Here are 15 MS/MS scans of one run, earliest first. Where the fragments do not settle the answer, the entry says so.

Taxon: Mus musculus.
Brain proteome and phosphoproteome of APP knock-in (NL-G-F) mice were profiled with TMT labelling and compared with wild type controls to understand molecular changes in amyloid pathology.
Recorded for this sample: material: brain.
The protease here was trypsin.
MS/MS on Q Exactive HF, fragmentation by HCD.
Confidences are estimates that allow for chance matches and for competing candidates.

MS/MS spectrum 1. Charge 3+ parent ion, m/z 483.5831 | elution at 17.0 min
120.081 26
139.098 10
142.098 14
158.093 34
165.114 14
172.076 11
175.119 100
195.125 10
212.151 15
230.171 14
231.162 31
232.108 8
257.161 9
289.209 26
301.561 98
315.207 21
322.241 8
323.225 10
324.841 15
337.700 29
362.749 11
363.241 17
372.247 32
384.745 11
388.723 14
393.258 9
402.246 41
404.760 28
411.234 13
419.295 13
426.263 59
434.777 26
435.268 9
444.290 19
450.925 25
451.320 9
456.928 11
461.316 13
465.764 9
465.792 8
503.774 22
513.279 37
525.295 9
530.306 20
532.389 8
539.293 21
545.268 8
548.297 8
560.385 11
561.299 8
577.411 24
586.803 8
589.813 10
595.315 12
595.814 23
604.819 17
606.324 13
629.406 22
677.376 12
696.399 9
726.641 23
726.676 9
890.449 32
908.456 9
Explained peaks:
* 175.119 = y1
* 402.246 = y4
* 530.306 = y5
* 677.376 = y6
* 461.316 = b1
* 231.162 = b1 2+
* 158.093 = y1-NH3
* 257.161 = y2-NH3
* 513.279 = y5-NH3
* 890.449 = y9-H3PO4
* 337.700 = b4-H3PO4 2+
* 411.234 = b5-H3PO4 2+
* 503.774 = b7-H3PO4 2+
* 539.293 = b8-H3PO4 2+
* 450.925 = prec-H3PO4 3+
* 120.081 = immonium F
Peptide candidates: {"[TMTpro]-RSGS[Phospho]FQGAVR": "fairly high, 85%", "[TMTpro]-RS[Phospho]GSFQGAVR": "very low, 15%"}
The fragments leave the site open.
Formula: C52[13C]7H99N18[15N]2O20P
Intensity explained: 37%
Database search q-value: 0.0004
Protein: Calcium-transporting ATPase (Atp2b3, A2ALL9)
Protein positions: 1123-1132

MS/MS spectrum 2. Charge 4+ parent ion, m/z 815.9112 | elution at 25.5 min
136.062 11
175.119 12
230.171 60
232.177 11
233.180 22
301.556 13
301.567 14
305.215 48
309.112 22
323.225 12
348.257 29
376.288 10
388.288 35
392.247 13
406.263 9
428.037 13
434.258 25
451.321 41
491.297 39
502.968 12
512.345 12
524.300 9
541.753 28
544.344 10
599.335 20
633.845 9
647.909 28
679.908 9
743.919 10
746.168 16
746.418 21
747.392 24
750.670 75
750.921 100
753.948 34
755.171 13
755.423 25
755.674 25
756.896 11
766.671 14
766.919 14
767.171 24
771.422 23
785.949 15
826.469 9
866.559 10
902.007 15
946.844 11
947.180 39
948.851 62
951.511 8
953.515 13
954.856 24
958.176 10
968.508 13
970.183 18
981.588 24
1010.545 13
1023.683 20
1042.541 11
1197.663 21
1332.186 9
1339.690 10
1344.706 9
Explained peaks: no assignments
Peptide candidates: unidentified

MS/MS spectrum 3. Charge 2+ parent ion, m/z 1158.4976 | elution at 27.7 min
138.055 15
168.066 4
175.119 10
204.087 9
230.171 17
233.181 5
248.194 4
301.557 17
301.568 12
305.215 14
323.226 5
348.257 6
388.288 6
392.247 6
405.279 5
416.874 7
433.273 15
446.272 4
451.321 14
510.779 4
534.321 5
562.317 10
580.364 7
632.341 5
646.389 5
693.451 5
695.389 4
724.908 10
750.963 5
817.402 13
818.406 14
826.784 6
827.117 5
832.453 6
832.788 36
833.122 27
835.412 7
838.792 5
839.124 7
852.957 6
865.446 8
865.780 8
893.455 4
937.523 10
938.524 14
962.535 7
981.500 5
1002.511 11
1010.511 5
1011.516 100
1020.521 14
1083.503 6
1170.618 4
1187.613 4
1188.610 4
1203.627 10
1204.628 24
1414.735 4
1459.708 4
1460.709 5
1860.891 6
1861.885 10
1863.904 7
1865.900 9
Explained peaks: no assignments
Peptide candidates: no peptide assigned

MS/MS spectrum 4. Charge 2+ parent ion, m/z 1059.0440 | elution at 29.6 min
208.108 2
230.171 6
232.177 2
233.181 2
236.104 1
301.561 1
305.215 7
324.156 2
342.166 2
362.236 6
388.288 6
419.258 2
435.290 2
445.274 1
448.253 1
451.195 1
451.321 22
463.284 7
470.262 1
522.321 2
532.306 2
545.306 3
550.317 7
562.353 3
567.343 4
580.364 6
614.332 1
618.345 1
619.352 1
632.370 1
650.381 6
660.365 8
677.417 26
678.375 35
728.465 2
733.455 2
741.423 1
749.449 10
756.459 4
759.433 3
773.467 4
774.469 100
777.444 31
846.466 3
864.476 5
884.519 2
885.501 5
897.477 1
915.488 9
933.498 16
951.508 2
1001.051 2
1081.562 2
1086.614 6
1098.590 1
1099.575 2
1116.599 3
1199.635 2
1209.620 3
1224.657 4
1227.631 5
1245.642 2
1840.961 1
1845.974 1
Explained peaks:
* 451.321 = y1
* 580.364 = y2
* 677.417 = y3
* 774.469 = y4
* 1086.614 = y7
* 362.236 = b1
* 463.284 = b2
* 550.317 = b3
* 678.375 = b4
* 777.444 = b5
* 864.476 = b6
* 562.353 = y2-H2O
* 756.459 = y4-H2O
* 884.519 = y5-H2O
* 885.501 = y5-NH3
* 445.274 = b2-H2O
* 532.306 = b3-H2O
* 660.365 = b4-H2O
* 759.433 = b5-H2O
* 846.466 = b6-H2O
* 933.498 = b7-H3PO4
* 1245.642 = b10-H3PO4
* 435.290 = a2
* 522.321 = a3
* 650.381 = a4
* 749.449 = a5
* 324.156 = int. PPE
* 305.215 = whole tag
Peptide candidates: {"[TMTpro]-GTSQVSS[Phospho]PSQPPEK[TMTpro]": "fairly high, 95%"}
Formula: C75[13C]14H148N19[15N]4O33P
Intensity explained: 80%
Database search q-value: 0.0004
Protein: [F-actin]-monooxygenase MICAL3 (Mical3, Q8CJ19)
Protein positions: 1148-1161

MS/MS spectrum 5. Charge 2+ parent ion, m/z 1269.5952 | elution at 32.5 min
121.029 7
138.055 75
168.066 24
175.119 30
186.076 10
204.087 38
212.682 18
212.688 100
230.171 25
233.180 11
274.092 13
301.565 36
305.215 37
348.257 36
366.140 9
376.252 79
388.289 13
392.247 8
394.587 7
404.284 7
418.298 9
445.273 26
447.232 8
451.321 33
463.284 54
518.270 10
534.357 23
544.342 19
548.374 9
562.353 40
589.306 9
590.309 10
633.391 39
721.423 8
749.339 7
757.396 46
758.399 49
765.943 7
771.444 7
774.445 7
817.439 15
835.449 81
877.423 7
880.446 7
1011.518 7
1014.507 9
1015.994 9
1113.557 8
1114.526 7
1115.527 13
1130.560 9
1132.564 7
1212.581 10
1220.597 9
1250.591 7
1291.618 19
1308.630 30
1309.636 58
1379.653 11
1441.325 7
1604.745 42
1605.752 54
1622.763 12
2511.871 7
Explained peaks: no assignments
Peptide candidates: unknown

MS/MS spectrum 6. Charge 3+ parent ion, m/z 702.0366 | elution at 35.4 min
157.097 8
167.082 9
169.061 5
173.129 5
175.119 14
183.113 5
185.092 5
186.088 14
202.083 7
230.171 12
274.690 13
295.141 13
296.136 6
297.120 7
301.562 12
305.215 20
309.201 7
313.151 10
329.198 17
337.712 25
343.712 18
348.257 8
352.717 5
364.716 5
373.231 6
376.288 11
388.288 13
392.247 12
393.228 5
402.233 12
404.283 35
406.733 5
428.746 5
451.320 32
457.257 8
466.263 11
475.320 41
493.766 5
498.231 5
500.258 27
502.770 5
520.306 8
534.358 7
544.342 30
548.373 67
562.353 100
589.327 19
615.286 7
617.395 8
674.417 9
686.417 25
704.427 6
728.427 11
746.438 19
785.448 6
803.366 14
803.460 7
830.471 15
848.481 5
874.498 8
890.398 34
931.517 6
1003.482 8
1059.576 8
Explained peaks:
* 451.320 = y1
* 548.373 = y2
* 274.690 = y2 2+
* 404.283 = b1
* 475.320 = b2
* 562.353 = b3
* 746.438 = b5
* 874.498 = b6
* 931.517 = b7
* 1059.576 = b8
* 617.395 = y3-H3PO4
* 309.201 = y3-H3PO4 2+
* 704.427 = y4-H3PO4
* 352.717 = y4-H3PO4 2+
* 848.481 = y6-H3PO4
* 544.342 = b3-H2O
* 728.427 = b5-H2O
* 376.288 = a1
* 534.358 = a3
* 157.097 = int. VG
* 167.082 = int. SP-H2O
* 185.092 = int. SP
* 186.088 = int. QG
* 295.141 = int. PSQ-H2O
* 313.151 = int. PSQ
* 498.231 = int. PSQGQ
* 305.215 = whole tag
Peptide candidates: {"[TMTpro]-VASPSQGQVGSSS[Phospho]PK[TMTpro]": "high, 98%"}
Formula: C74[13C]14H149N20[15N]4O32P
Intensity explained: 55%
Protein: Plakophilin-4 (Pkp4, Q68FH0)
Protein positions: 324-338

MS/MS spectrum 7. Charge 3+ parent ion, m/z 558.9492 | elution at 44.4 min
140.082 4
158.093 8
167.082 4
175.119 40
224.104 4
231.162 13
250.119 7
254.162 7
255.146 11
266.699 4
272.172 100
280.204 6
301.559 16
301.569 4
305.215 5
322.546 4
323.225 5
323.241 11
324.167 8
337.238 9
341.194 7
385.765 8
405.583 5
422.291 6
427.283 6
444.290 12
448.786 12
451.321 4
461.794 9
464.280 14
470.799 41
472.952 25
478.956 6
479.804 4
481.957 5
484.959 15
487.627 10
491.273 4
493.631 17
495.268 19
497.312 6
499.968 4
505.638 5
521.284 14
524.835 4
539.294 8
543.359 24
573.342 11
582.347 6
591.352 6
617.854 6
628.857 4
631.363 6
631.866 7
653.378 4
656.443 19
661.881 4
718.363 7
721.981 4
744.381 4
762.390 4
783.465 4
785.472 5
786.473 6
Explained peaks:
* 175.119 = y1
* 272.172 = y2
* 231.162 = b1 2+
* 337.238 = b3 2+
* 385.765 = b4 2+
* 158.093 = y1-NH3
* 254.162 = y2-H2O
* 255.146 = y2-NH3
* 341.194 = y3-H3PO4
* 539.294 = y5-H3PO4
* 543.359 = b2-NH3
* 656.443 = b3-NH3
* 427.283 = b5-H3PO4 2+
* 470.799 = b6-H3PO4 2+
* 305.215 = whole tag
Peptide candidates: {"[TMTpro]-RVLPT[Phospho]SPTS[Phospho]PR": "low, 50%", "[TMTpro]-RVLPTS[Phospho]PTS[Phospho]PR": "low, 45%"}
The fragments leave the site open.
Protein: SH3 and multiple ankyrin repeat domains protein 1 (Shank1, D3YZU1)
Protein positions: 1531-1541

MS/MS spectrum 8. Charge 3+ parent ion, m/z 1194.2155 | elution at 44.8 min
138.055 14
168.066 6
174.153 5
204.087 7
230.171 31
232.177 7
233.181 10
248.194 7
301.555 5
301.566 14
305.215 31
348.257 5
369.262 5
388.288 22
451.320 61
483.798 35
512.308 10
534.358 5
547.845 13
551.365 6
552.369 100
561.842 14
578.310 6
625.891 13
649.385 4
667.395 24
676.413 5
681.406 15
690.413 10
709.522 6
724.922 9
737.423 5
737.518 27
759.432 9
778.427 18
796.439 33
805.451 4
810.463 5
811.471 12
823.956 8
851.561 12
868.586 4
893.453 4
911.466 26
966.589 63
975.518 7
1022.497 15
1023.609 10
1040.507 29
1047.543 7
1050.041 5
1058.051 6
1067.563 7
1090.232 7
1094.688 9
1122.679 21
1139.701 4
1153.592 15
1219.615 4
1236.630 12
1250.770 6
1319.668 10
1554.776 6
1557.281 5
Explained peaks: no assignments
Peptide candidates: none found

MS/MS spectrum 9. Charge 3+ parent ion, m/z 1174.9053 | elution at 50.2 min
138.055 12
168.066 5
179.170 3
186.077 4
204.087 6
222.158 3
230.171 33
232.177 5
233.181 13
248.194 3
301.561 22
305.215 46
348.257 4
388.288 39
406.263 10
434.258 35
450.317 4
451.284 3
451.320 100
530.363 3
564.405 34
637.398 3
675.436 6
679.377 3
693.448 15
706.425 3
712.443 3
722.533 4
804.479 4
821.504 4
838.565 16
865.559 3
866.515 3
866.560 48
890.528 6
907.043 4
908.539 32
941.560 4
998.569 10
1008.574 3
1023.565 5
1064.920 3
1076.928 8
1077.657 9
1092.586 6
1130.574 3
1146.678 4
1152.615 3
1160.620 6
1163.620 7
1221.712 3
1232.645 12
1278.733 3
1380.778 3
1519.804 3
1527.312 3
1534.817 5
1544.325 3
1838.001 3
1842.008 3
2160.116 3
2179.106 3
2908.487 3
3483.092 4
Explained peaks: no assignments
Peptide candidates: no reliable match

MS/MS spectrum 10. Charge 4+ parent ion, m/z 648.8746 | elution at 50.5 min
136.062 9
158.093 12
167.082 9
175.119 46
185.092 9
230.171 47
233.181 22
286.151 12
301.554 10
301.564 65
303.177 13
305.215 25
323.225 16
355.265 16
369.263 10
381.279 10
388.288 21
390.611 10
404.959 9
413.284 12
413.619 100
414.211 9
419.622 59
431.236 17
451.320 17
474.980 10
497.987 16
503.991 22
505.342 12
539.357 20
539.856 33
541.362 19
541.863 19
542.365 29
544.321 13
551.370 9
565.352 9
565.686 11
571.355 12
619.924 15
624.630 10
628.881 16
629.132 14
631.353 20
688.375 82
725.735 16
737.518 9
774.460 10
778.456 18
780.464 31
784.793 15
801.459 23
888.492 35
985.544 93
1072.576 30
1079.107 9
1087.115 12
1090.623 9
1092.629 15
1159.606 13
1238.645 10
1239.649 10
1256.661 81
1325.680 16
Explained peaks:
* 175.119 = y1
* 303.177 = y2
* 431.236 = y3
* 544.321 = y4
* 631.353 = y5
* 688.375 = y6
* 801.459 = y7
* 888.492 = y8
* 985.544 = y9
* 1072.576 = y10
* 1159.606 = y11
* 1256.661 = y12
* 737.518 = b1
* 369.263 = b1 2+
* 390.611 = b2 3+
* 158.093 = y1-NH3
* 286.151 = y2-NH3
* 414.211 = y3-NH3
* 1238.645 = y12-H2O
* 1325.680 = y13-H3PO4
* 619.924 = b3-H3PO4 2+
* 167.082 = int. PS-H2O
* 185.092 = int. PS
* 305.215 = whole tag
* 1239.649 = y12-H2O M+1
Peptide candidates: {"[TMTpro]-K[TMTpro]K[TMTpro]S[Phospho]PSSPSLGSLQQR": "high, 99%"}
Formula: C91[13C]21H194N25[15N]6O35P
Intensity explained: 44%
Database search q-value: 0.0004
Protein: CAP-Gly domain-containing linker protein 3 (Clip3, B9EHT4)
Protein positions: 397-411

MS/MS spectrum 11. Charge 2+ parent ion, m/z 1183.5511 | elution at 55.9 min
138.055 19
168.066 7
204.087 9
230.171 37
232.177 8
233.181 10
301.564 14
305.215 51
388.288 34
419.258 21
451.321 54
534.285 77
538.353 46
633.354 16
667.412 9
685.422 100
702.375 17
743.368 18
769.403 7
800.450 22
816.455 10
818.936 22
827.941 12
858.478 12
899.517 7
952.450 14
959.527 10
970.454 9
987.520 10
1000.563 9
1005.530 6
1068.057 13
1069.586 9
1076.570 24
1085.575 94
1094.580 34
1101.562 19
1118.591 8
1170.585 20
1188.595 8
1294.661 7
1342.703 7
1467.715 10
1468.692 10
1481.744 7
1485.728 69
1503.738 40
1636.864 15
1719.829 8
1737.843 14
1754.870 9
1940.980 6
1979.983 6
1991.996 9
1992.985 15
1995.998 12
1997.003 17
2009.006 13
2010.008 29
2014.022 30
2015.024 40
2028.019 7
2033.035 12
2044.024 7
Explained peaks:
* 451.321 = y1
* 538.353 = y2
* 685.422 = y3
* 800.450 = y4
* 899.517 = y5
* 1000.563 = y6
* 419.258 = b1
* 534.285 = b2
* 633.354 = b3
* 667.412 = y3-H2O
* 1069.586 = y7-H3PO4
* 702.375 = b4-H3PO4
* 858.478 = b5-H3PO4
* 987.520 = b6-H3PO4
* 1101.562 = b7-H3PO4
* 305.215 = whole tag
Peptide candidates: {"[TMTpro]-NDVS[Phospho]RENS[Phospho]TVDFSK[TMTpro]": "medium, 75%", "[TMTpro]-NDVS[Phospho]RENST[Phospho]VDFSK[TMTpro]": "very low, 25%"}
The fragments leave the site open.
Protein: Sodium-driven chloride bicarbonate exchanger (Slc4a10, Q5DTL9)
Protein positions: 273-286

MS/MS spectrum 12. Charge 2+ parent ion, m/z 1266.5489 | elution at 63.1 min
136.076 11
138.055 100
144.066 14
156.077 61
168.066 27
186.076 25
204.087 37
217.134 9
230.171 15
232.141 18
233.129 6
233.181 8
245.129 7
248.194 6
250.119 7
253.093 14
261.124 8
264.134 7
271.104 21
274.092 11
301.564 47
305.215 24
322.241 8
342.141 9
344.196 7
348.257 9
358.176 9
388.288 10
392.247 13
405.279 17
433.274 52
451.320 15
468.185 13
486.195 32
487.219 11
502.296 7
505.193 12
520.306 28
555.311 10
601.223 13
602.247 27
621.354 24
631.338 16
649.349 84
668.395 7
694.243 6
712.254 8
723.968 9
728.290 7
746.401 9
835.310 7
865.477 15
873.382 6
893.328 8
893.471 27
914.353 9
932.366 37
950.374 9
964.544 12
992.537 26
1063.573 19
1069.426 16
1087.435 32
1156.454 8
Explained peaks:
* 156.077 = y1
* 271.104 = y2
* 342.141 = y3
* 486.195 = y5
* 601.223 = y6
* 893.328 = y8
* 1087.435 = y10
* 433.274 = b1
* 520.306 = b2
* 649.349 = b3
* 746.401 = b4
* 893.471 = b5
* 992.537 = b6
* 1063.573 = b7
* 253.093 = y2-H2O
* 468.185 = y5-H2O
* 712.254 = y7-H2O
* 1069.426 = y10-H2O
* 1156.454 = y11-H3PO4
* 502.296 = b2-H2O
* 631.338 = b3-H2O
* 405.279 = a1
* 621.354 = a3
* 865.477 = a5
* 964.544 = a6
* 217.134 = int. PF-CO
* 233.129 = int. PY-CO
* 245.129 = int. PF
* 261.124 = int. PY
* 344.196 = int. PFV
* 358.176 = int. PPY
* 487.219 = int. PPYE
* 505.193 = int. PYED
* 602.247 = int. PPYED
* 136.076 = immonium Y
* 305.215 = whole tag
Peptide candidates: {"[TMTpro]-QSEPFVASQS[Phospho]PPYEDGSADH": "fairly high, 85%", "[TMTpro]-QSEPFVAS[Phospho]QSPPYEDGSADH": "very low, 10%"}
The fragments leave the site open.
Formula: C100[13C]7H156N25[15N]2O42P
Intensity explained: 59%
Protein: Potassium channel subfamily K member 1 (Kcnk1, O08581)
Protein positions: 317-336

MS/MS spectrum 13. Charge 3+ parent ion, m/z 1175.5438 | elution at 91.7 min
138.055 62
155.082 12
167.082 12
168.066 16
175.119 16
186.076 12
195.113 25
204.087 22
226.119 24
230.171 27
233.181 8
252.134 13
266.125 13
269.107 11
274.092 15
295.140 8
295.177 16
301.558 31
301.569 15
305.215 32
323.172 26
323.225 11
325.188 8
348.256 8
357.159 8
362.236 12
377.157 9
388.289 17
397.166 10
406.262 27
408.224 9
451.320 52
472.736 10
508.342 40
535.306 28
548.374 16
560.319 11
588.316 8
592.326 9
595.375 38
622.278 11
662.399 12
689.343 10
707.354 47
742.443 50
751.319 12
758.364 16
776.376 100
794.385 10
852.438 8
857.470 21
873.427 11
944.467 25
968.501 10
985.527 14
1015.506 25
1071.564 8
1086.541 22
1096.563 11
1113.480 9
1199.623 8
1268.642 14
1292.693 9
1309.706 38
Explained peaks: no assignments
Peptide candidates: not identified

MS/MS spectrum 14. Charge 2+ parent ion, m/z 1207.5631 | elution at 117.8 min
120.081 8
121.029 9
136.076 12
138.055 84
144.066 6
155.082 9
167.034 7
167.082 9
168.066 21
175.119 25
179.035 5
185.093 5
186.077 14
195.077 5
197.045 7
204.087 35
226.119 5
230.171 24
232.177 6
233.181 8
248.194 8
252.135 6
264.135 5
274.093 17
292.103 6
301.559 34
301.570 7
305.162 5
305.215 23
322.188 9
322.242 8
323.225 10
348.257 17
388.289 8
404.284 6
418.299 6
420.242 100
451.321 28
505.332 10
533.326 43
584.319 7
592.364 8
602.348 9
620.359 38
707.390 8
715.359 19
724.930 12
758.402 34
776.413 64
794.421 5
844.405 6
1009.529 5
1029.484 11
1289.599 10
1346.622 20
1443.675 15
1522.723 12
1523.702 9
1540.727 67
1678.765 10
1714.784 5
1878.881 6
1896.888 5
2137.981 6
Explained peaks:
* 175.119 = y1
* 322.188 = y2
* 584.319 = y4
* 715.359 = y5
* 844.405 = y6
* 1029.484 = y8
* 1289.599 = y10
* 1346.622 = y11
* 1443.675 = y12
* 1540.727 = y13
* 420.242 = b1
* 533.326 = b2
* 620.359 = b3
* 707.390 = b4
* 305.162 = y2-NH3
* 1522.723 = y13-H2O
* 1523.702 = y13-NH3
* 1896.888 = y17-H3PO4
* 602.348 = b3-H2O
* 776.413 = b5-H3PO4
* 505.332 = a2
* 592.364 = a3
* 155.082 = int. PG
* 252.135 = int. PPG
* 120.081 = immonium F
* 136.076 = immonium Y
* 305.215 = whole tag
Peptide candidates: {"[TMTpro]-DLSSS[Phospho]PPGPYGQEMYVFR": "high, 99%"}
Formula: C99[13C]7H158N23[15N]2O35PS
Intensity explained: 53%
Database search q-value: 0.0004
Protein: 5'-AMP-activated protein kinase subunit beta-2 (Prkab2, Q6PAM0)
Protein positions: 179-196

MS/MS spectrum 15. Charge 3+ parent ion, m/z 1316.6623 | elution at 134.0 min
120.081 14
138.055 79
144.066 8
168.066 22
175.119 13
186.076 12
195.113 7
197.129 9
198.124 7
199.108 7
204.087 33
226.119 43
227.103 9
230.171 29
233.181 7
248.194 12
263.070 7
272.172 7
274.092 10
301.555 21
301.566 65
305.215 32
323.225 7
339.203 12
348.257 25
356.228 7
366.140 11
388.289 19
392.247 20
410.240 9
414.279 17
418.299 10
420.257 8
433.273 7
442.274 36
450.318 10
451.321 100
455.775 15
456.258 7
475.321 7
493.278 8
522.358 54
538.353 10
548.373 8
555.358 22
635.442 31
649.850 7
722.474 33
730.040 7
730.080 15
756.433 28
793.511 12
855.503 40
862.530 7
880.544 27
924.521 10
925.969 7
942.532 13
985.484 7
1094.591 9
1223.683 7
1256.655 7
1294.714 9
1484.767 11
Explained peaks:
* 451.321 = y1
* 522.358 = y2
* 635.442 = y3
* 722.474 = y4
* 793.511 = y5
* 880.544 = y6
* 1223.683 = y9
* 1294.714 = y10
* 442.274 = b1
* 555.358 = b2
* 756.433 = b4
* 855.503 = b5
* 942.532 = b6
* 862.530 = y6-H2O
* 924.521 = b6-H2O
* 1256.655 = b10-H2O
* 1484.767 = b12-H2O
* 414.279 = a1
* 339.203 = int. PQL
* 410.240 = int. PQLA
* 305.215 = whole tag
Peptide candidates: {"[TMTpro]-HLSNVSSTGSIDM[Oxidation]VDS[Phospho]PQLATLADEVSASLAK[TMTpro]": "low, 55%", "[TMTpro]-HLSNVSSTGS[Phospho]IDM[Oxidation]VDSPQLATLADEVSASLAK[TMTpro]": "very low, 10%", "[TMTpro]-HLSNVSS[Phospho]TGSIDM[Oxidation]VDSPQLATLADEVSASLAK[TMTpro]": "very low, 10%", "[TMTpro]-HLSNVSST[Phospho]GSIDM[Oxidation]VDSPQLATLADEVSASLAK[TMTpro]": "very low, 5%"}
The fragments leave the site open.